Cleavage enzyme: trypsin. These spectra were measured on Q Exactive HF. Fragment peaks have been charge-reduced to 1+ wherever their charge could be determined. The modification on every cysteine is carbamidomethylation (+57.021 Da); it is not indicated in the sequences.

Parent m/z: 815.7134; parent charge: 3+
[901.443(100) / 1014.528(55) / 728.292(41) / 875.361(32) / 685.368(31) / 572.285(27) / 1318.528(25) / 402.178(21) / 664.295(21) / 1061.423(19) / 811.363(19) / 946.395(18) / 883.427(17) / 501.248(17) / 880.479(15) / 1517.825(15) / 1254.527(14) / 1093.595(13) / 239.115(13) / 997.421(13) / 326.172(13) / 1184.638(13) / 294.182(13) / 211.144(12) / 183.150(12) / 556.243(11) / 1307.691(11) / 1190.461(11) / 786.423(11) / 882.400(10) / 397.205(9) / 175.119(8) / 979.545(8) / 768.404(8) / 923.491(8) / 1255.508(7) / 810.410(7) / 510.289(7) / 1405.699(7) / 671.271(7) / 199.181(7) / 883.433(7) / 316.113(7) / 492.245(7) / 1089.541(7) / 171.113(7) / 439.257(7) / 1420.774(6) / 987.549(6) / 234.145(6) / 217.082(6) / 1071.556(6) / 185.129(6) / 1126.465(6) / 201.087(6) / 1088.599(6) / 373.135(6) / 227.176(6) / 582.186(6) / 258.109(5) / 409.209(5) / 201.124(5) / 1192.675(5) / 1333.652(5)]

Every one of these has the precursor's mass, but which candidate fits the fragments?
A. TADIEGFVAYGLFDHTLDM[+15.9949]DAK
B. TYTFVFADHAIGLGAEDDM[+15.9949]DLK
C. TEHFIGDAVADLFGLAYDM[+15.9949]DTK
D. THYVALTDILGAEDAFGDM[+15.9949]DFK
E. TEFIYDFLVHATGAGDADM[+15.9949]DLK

D

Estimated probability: 99%
Assigned peaks: 171.113 (VA internal) | 185.129 (AL internal) | 199.181 (IL-CO internal) | 201.087 (AE internal) | 217.082 (TD internal) | 227.176 (IL internal) | 239.115 (b2) | 258.109 (GAE internal) | 294.182 (y2) | 316.113 (AED internal) | 373.135 (GAED internal) | 402.178 (b3) | 409.209 (y3) | 492.245 (y4-CH4SO) | 501.248 (b4) | 556.243 (y4) | 572.285 (b5) | 664.295 (y6-CH4SO) | 671.271 (y5) | 685.368 (b6) | 728.292 (y6) | 768.404 (b7-H2O) | 786.423 (b7) | 811.363 (y7-CH4SO) | 875.361 (y7) | 882.400 (y8-CH4SO) | 883.433 (b8-H2O) | 901.443 (b8) | 946.395 (y8) | 1014.528 (b9) | 1061.423 (y9) | 1126.465 (y10-CH4SO) | 1184.638 (b11) | 1190.461 (y10) | 1254.527 (y12-CH4SO) | 1318.528 (y12)